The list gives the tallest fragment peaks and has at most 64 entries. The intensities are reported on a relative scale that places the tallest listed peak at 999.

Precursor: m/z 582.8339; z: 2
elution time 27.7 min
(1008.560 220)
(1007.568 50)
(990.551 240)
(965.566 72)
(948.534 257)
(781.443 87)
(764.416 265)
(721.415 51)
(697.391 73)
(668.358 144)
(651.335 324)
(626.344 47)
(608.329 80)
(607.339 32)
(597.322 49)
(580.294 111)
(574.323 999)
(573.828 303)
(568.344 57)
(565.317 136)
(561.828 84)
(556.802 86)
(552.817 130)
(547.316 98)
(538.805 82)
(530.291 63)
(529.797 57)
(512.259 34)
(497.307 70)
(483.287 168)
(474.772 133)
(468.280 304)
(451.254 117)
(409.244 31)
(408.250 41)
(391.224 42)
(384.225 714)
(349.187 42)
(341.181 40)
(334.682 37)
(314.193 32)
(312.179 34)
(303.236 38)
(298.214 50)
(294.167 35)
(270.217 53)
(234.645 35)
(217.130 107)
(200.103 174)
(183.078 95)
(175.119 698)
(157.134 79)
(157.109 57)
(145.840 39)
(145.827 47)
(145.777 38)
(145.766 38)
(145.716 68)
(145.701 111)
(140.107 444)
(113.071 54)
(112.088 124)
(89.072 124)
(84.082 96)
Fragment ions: prec-NH3 2+ 574.323, b3 384.225, y1 175.119, y5-NH3 651.335, y3 468.280, prec-H2O 2+ 573.828, y6-NH3 764.416, y7-NH3 948.534, b8 990.551, b2 200.103, y7 2+ 483.287, y5 668.358, y7-NH3 2+ 474.772, R-NH3 immonium 112.088, y3-NH3 451.254, y4-NH3 580.294, y8 2+ 547.316, b2-NH3 183.078, y6 781.443, y8-NH3 2+ 538.805, b6 697.391, y7 965.566, b4 497.307, y1-H2O 157.109, b5 568.344, int. K[+56.0262]I-CO 270.217, int. K[+56.0262]I 298.214, y4 597.322, y6 2+ 391.224, y5 2+ 334.682, int. HR 294.167, y2-NH3 314.193
Peptide call: AQK[+56.0262]IAEHRR (0.90)
Molecular formula: C49H85N19O14
Error: +0.8 ppm
Bonds covered: 7 of 8
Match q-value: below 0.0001
From protein: Hsc70-interacting protein (ST13, P50502)
Taxon: Homo sapiens
Precursor neutral mass: 1163.653 Da
Residues the ladder does not order: H7-R8

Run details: Taxonomy: Homo sapiens. Recorded for this sample: strain: U2OS; material: cells (histone gel bands from total extract). Proteins were digested with trypsin. Fragmentation by HCD; spectra measured on Q Exactive HF.